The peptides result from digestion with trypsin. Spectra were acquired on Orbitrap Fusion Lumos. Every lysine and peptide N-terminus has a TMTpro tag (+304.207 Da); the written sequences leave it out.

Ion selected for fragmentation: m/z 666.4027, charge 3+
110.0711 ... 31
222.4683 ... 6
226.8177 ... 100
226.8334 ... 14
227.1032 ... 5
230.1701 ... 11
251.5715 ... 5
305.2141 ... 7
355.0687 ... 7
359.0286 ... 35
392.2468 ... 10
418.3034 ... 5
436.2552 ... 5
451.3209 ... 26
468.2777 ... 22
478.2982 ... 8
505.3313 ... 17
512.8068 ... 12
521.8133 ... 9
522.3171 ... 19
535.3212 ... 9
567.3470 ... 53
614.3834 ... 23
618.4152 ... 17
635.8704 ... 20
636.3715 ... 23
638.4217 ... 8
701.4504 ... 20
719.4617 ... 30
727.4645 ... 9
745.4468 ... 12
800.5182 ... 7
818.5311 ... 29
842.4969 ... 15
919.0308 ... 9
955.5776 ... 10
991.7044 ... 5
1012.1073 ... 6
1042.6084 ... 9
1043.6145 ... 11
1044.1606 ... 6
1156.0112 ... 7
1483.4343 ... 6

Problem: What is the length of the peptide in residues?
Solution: Peptide length = 12 residues.

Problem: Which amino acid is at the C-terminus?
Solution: Residue: lysine (K).

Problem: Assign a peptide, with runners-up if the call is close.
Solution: SLITVHSLDLYK (confidence 99%)

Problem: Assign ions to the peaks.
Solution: 110.0711 = Imm-H, 305.2141 = intact tag, 392.2468 = b1, 451.3209 = y1, 478.2982 = b6 2+, 505.3313 = b2, 512.8068 = b7-H2O 2+, 521.8133 = b7 2+, 614.3834 = y2, 618.4152 = b3, 635.8704 = b9 2+, 636.3715 = b9 2+ isotope, 701.4504 = b4-H2O, 719.4617 = b4, 727.4645 = y3, 800.5182 = b5-H2O, 818.5311 = b5, 842.4969 = y4

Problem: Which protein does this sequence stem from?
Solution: Translocation and assembly module TamB C-terminal domain-containing protein (Bd2494, Q6MKB2), residues 359 to 370.

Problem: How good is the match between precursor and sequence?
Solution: Theoretical m/z = 666.4024, thus error = +0.4 ppm.